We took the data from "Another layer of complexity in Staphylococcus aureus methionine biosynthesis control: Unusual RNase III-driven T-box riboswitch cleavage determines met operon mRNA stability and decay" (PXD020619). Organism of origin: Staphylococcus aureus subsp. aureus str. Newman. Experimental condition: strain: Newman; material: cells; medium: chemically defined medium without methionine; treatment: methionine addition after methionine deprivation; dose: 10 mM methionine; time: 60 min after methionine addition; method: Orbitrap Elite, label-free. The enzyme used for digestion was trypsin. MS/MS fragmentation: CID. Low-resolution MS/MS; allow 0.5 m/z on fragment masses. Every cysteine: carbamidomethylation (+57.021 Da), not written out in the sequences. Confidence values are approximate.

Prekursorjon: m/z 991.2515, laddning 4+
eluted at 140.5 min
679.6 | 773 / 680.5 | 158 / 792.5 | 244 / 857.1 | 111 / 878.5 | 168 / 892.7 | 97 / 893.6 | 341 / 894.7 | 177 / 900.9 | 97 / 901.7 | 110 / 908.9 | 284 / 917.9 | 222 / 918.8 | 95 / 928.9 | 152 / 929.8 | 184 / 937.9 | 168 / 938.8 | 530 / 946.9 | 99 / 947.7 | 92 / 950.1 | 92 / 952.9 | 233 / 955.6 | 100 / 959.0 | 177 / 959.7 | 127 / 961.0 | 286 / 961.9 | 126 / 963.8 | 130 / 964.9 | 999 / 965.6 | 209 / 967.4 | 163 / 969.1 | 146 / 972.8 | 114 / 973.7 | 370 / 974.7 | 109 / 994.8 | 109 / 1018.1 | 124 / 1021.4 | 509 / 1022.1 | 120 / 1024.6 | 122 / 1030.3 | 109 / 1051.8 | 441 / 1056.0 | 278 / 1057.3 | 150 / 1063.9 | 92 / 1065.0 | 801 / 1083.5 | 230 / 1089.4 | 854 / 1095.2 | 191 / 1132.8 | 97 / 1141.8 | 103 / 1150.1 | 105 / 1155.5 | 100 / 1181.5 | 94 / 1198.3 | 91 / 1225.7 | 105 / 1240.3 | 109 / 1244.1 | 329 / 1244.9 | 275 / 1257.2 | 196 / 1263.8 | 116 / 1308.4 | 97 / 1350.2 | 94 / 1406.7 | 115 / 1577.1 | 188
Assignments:
679.6: y5
680.5: y5 M+1
792.5: y6
893.6: y7
894.7: y7 M+1
964.9: b17++ or y8
1021.4: b18++
1063.9: y9
1065.0: b19++
1132.8: y10-H2O
1244.1: b22++
1263.8: y11
Best candidate: YLISSHTHPTADEIYQALSPDFPNISVATIYNNLR at M+1
Probability: 0.70
Other possibilities: YLISSHTHPTADEIYQALSPDFPN[Deamidated]ISVATIYNNLR - 0.15; another sequence or form - 0.15
Protein match: Peroxide-responsive repressor PerR (perR, Q9RQL3)
Species: Staphylococcus aureus
Observed mass: 3960.977 Da (M+1 peak)